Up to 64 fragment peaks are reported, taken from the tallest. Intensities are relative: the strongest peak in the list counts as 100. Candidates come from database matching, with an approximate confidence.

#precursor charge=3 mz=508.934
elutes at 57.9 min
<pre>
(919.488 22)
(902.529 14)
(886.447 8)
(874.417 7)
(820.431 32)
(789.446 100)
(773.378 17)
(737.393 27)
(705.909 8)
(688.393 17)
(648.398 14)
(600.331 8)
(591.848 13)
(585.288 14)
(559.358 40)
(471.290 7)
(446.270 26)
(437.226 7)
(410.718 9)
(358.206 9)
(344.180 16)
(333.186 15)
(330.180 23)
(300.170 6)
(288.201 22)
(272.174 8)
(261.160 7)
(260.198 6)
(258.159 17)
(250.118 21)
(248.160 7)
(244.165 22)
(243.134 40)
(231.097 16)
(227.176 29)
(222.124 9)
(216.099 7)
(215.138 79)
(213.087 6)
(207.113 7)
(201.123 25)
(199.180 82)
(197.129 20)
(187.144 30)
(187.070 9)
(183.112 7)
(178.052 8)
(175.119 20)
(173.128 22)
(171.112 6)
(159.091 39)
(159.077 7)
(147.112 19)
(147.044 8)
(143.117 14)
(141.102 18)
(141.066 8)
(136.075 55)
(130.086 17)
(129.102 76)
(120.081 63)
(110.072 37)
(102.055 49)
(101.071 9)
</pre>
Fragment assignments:
* 102.055 = imm. E
* 110.072 = imm. H
* 129.102 = y_1-H2O
* 130.086 = y_1-NH3
* 147.112 = y_1
* 159.091 = imm. W
* 215.138 = a_2
* 243.134 = b_2
* 244.165 = y_2
* 358.206 = y_4
* 471.290 = y_5
* 585.288 = y_10^2
* 600.331 = y_6
* 737.393 = y_7
* 820.431 = y_8-CH4SO
Top candidate: IEIWVM(+15.99)HEIGGPK
Chance of being right: 99%
Not ruled out: none found
Mods: oxidation on M6; Elemental formula: C70H109N17O19S; Cleavages seen: 8 of 12; Precursor neutral mass: 1523.780 Da; Order not fixed by the main ion series: I1-E2, W4-M6

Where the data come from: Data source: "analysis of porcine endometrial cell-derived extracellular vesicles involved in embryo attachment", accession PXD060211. Species sampled: Sus scrofa domesticus. Experimental condition: strain: primary endometrial cells; material: extracellular vesicles from cell culture medium; medium: DMEM without fetal bovine serum. Proteolytic enzyme: trypsin. Measured on Q Exactive.